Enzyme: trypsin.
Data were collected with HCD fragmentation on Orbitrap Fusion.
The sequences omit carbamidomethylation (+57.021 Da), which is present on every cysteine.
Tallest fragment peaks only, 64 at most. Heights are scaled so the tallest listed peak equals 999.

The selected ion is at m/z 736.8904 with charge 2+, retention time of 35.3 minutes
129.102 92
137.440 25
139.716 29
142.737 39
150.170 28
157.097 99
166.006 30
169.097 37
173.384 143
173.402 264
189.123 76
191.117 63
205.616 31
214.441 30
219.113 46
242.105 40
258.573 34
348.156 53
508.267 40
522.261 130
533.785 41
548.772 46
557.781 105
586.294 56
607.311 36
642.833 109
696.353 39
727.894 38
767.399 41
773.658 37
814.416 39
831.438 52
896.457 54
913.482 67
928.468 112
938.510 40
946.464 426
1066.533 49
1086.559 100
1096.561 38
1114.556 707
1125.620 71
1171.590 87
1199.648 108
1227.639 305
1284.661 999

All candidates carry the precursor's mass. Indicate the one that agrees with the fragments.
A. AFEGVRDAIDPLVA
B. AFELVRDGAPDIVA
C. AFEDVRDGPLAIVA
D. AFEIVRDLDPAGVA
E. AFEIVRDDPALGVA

Best fit: E

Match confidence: secure
Matched peaks: 189.123 is y2; 913.482 is y9; 1125.620 is y11; 219.113 is b2; 348.156 is b3; 831.438 is b7; 946.464 is b8; 522.261 is b9++; 1114.556 is b10; 557.781 is b10++; 1227.639 is b11; 1284.661 is b12; 642.833 is b12++; 896.457 is y9-NH3; 814.416 is b7-NH3; 548.772 is b10-H2O++; 191.117 is a2; 1086.559 is a10; 1199.648 is a11; 129.102 is GV-CO internal; 157.097 is GV internal; 169.097 is PA internal